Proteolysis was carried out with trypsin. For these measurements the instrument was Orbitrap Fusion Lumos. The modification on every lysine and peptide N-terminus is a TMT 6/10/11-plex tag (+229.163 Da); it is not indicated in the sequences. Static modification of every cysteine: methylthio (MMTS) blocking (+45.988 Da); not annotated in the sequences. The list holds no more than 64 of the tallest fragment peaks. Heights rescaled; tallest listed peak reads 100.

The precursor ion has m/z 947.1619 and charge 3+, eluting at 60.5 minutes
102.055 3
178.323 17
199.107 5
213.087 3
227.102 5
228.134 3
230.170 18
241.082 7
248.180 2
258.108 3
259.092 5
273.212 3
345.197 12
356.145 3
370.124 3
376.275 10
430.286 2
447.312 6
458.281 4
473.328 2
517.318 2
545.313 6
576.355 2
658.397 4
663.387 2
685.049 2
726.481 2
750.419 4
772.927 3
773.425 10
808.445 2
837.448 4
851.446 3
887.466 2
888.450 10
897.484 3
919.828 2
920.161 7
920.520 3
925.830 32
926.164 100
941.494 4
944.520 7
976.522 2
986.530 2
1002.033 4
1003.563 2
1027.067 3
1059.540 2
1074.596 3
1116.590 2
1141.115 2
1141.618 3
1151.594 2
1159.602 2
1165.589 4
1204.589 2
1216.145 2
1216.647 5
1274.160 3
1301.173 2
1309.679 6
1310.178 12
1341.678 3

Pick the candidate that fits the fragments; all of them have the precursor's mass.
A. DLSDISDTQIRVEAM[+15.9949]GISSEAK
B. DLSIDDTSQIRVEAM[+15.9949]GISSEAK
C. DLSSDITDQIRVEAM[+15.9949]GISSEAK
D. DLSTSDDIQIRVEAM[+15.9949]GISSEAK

Pick B, DLSIDDTSQIRVEAM[+15.9949]GISSEAK. How many b and y ions does each candidate match? 12 for A, 15 for B, 11 for C and 11 for D.

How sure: firm
Fragment annotation: imm E = 102.055, tag ion = 230.170, b1 = 345.197, y1 = 376.275, a2 = 430.286, y2 = 447.312, b2 = 458.281, a3 = 517.318, b3 = 545.313, y3 = 576.355, b4 = 658.397, y4 = 663.387, y5 = 750.419, b5 = 773.425, b13^2 = 851.446, b6 = 888.450, y7 = 920.520, p-64^3 = 925.830, p-64^3+i = 926.164, p-17^3 = 941.494, y16-64^2 = 944.520, y16^2 = 976.522, y8-64 = 1003.563, y9-64 = 1074.596, b9 = 1204.589